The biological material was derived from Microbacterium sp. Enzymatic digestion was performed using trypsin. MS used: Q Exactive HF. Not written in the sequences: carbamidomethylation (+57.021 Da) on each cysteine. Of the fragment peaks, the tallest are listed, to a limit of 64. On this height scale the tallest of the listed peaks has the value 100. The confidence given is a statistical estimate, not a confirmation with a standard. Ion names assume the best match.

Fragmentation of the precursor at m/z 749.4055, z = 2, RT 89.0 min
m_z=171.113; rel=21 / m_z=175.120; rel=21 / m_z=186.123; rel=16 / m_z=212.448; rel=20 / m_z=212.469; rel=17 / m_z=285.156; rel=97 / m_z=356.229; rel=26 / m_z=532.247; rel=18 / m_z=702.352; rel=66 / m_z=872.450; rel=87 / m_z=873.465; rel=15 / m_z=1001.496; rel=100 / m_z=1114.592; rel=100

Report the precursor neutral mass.
1496.796 Da, where the mass equals 2 times (m/z − 1.00728).

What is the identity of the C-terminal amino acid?
Arginine [R].

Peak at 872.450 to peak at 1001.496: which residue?
Subtraction gives 129.046, which matches the residue mass of glutamate (E) (129.043).

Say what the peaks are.
m/z 175.120: y1
m/z 532.247: y5
m/z 702.352: y7
m/z 872.450: y9
m/z 1001.496: y10
m/z 1114.592: y11
m/z 171.113: b2
m/z 285.156: b3

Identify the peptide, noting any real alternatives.
VANVLEGLGIGQGDR - high, 99%

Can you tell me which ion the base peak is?
The signal at m/z 1001.496 is annotated y10: the last 10 residues (EGLGIGQGDR), charge 1+.

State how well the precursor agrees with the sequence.
m/z (calc) = 749.4046; error = +1.2 ppm.

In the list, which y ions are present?
y1, y5, y7, y9, y10 and y11.

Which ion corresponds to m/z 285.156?
m/z 285.156 is due to b3, that is, the first 3 residues (VAN), charge 1+.